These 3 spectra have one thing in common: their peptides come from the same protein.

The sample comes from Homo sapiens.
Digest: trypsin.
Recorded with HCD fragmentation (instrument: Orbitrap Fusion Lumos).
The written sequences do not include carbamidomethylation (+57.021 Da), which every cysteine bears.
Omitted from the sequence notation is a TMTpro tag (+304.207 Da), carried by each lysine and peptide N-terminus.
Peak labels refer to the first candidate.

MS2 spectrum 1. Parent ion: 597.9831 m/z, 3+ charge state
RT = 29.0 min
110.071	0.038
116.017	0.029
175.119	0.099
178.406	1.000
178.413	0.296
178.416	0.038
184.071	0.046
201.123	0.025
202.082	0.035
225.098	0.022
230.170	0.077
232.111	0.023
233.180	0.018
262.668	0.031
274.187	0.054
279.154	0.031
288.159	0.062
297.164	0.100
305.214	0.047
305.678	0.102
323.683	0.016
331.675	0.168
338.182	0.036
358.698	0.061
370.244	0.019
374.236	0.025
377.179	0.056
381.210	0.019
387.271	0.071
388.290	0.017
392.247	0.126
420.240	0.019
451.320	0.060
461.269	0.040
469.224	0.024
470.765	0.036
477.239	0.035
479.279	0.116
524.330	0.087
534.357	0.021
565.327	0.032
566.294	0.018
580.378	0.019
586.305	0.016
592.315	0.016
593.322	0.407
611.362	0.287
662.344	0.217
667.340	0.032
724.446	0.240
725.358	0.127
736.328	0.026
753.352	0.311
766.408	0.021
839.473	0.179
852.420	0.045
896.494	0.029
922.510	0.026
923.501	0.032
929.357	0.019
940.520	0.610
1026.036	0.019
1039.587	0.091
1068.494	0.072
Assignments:
imm. H 110.071
y1 175.119
int. SN-H2O 184.071
int. VT 201.123
int. SN 202.082
int. SH 225.098
y4 2+ 262.668
y2 274.187
cleaved tag 305.214
int. ISH 338.182
y3-NH3 370.244
y3 387.271
b1 392.247
y7 2+ 420.240
b2-H2O 461.269
y8 2+ 470.765
b2 479.279
y4 524.330
a3 565.327
b3 593.322
y5 611.362
y6 724.446
a4 725.358
b4-NH3 736.328
b4 753.352
y7 839.473
b5 852.420
y8-H2O 922.510
y8-NH3 923.501
y8 940.520
y9 1039.587
b7 1068.494
Putative peptide: SSNCVTDISHLVR
Confidence: near certain

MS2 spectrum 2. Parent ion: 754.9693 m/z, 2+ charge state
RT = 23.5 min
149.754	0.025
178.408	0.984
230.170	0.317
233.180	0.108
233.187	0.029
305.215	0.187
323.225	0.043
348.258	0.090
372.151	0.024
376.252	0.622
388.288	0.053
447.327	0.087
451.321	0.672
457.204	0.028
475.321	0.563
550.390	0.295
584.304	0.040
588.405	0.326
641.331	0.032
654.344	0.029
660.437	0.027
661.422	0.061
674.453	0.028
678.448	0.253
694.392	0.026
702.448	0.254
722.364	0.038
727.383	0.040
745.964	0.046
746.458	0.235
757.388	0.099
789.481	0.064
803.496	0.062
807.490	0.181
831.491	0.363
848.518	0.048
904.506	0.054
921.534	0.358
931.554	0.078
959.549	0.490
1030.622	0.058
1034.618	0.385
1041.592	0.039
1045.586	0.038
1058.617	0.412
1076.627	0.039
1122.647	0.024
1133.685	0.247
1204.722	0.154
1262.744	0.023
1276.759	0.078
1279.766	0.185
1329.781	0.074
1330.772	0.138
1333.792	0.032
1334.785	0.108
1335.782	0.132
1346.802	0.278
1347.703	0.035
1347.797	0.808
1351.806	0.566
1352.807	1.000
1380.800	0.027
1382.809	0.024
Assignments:
cleaved tag 305.215
a1 348.258
int. NEQ 372.151
b1 376.252
a2 447.327
y1 451.321
b2 475.321
y2 550.390
b3 588.405
y3-H2O 660.437
y3-NH3 661.422
a4 674.453
y3 678.448
b4 702.448
prec-H2O 2+ 745.964
prec-NH3 2+ 746.458
y4-H2O 789.481
a5 803.496
y4 807.490
b5 831.491
y5-NH3 904.506
y5 921.534
a6 931.554
b6 959.549
a7 1030.622
y6 1034.618
b7-NH3 1041.592
b7 1058.617
y7 1133.685
Putative peptide: AVLNEQVK
Confidence: near certain

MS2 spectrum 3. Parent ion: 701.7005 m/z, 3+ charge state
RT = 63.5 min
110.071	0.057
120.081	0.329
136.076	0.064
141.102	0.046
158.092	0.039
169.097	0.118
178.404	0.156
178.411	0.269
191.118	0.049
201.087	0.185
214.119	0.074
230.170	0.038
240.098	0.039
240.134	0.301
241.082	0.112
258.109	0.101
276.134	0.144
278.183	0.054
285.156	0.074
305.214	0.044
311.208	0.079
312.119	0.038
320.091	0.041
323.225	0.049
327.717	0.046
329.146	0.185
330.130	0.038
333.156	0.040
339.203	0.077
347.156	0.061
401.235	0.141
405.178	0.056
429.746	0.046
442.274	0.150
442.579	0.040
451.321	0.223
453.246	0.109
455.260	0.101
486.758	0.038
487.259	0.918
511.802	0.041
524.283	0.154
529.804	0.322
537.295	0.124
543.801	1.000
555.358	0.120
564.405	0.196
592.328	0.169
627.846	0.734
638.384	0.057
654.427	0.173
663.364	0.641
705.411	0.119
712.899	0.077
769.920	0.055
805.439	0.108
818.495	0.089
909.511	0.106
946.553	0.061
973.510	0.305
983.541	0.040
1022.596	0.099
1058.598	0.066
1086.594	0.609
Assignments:
imm. H 110.071
imm. F 120.081
int. PA-CO 141.102
int. PA 169.097
y2-H2O 201.087
int. VN 214.119
int. QE-H2O 240.098
int. PAA 240.134
int. QE 258.109
int. FQ 276.134
b2 2+ 278.183
int. AVN 285.156
cleaved tag 305.214
int. M(ox)GD 320.091
b3 2+ 327.717
y3-H2O 329.146
y3-NH3 330.130
int. NAF 333.156
int. PAAV 339.203
y3 347.156
b4 2+ 401.235
int. FQE 405.178
b5 2+ 429.746
b1 442.274
int. PAAVN 453.246
b6 2+ 487.259
int. PAAVNA 524.283
b7 2+ 543.801
b2 555.358
b8 2+ 592.328
b9 2+ 627.846
b3 654.427
b10 2+ 663.364
b11 2+ 712.899
b12 2+ 769.920
b13 2+ 805.439
b6-CH4SO 909.511
b6 973.510
b7-CH4SO 1022.596
a7 1058.598
b7 1086.594
Putative peptide: HLVM(ox)GDIPAAVNAFQEA
Confidence: near certain

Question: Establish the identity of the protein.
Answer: Nuclear autoantigenic sperm protein (NASP, P49321).

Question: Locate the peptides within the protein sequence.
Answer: HLVMGDIPAAVNAFQEA (53-69), AVLNEQVK (619-626), SSNCVTDISHLVR (705-717).

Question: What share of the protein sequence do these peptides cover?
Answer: They cover 38 of 788 residues (5%).